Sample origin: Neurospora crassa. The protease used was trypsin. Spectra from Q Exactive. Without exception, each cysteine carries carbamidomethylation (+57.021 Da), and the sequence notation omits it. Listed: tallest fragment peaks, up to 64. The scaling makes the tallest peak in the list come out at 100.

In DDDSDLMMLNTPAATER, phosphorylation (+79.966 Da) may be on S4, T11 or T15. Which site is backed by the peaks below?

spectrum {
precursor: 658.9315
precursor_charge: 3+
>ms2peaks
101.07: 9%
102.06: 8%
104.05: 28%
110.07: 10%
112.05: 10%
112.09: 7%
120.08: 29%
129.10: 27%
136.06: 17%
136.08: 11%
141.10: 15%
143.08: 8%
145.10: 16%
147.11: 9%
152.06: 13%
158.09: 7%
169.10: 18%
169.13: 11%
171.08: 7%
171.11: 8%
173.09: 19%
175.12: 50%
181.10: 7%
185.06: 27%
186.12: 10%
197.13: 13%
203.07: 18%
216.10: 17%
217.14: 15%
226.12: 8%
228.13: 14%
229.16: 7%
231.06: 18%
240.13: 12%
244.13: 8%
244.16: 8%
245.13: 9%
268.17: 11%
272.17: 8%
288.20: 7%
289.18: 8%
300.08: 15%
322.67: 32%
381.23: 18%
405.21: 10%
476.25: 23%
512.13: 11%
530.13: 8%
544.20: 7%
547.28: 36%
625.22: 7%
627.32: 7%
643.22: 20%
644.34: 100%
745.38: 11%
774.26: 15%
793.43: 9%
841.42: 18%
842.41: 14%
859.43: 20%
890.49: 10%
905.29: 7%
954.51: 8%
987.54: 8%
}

The ion evidence from y7 at 745.38 and y8 at 859.43 matches a modified S4 and not a modification on T11. The observation of y6 2+ at 322.67, y5 at 547.28 and y6 at 644.34 is consistent with S4 and inconsistent with T15. Answer: S4 (DDDS(+79.97)DLMMLNTPAATER).

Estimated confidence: 0.99
Annotated peaks:
y1	175.12
y3	405.21
y4	476.25
y5	547.28
y6	644.34
y6 2+	322.67
y7	745.38
y8	859.43
b2	231.06
y1-NH3	158.09
y8-H2O	841.42
y9-H2O	954.51
b5-H3PO4	530.13
b6-H3PO4	643.22
b7-H3PO4	774.26
b8-H3PO4	905.29
a2	203.07
int PA-CO	141.10
int AA	143.08
int AT-CO	145.10
int PA	169.10
int AT	173.09
int NT	216.10
int LM-CO	217.14
int AAT-H2O	226.12
int LN	228.13
int PAA	240.13
int AAT	244.13
int LM	245.13
E immonium	102.06
M immonium	104.05
R-NH3 immonium	112.09